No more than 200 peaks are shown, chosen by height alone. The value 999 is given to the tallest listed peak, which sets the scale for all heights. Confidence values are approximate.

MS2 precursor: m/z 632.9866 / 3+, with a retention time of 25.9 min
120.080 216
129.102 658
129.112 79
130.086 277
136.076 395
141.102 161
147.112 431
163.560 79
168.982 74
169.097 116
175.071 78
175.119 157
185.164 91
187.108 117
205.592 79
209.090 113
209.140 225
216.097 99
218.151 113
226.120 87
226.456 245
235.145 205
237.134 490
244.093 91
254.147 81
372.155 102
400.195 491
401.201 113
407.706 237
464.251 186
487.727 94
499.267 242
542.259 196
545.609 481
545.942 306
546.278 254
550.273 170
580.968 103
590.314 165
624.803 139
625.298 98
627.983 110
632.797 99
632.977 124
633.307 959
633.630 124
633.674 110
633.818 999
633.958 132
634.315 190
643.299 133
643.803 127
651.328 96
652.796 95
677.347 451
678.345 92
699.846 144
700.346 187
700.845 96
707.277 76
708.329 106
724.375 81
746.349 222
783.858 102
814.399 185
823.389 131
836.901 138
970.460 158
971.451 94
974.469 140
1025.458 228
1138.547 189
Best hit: YVHVLADGDIHSSGDLAK (confidence 0.99)
Mods: none
Theoretical neutral mass: 1895.9377 Da
Precursor mass error: +0.1 ppm
Cleavages seen: 12 of 17
Measured neutral mass: 1895.938 Da
Matched peaks:
- y(1)-H2O, 129.102
- b(3), 400.195
- y(16)³⁺, 545.609
- y(7), 677.347
- y(1), 147.112
- Imm-Y, 136.076
- y(16)³⁺ iso1, 545.942
- y(1)-NH3, 130.086
- y(16)³⁺ iso2, 546.278
- b(4), 499.267
- y(8)²⁺, 407.706
- a(2), 235.145
- y(14)²⁺ iso1, 700.346
- y(9)²⁺, 464.251
- y(8), 814.399
- y(11)²⁺, 550.273
- y(6), 590.314
- b(9), 970.460
- y(14)²⁺, 699.846
- y(13)²⁺, 643.299
- y(13)²⁺ iso1, 643.803
- b(3) iso1, 401.201
- y(2), 218.151
- b(15)²⁺, 783.858
- y(14)²⁺ iso2, 700.845
- y(7) iso1, 678.345
- internal ADG, 244.093

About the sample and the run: Conditions of this sample: organism: Mycobacterium smegmatis; material: cell lysate immunoprecipitate; treatment: anti-FLAG pull-down; time: 12 h growth. Digestion enzyme: trypsin. Fragmentation was carried out by HCD, with orbitrap as the instrument.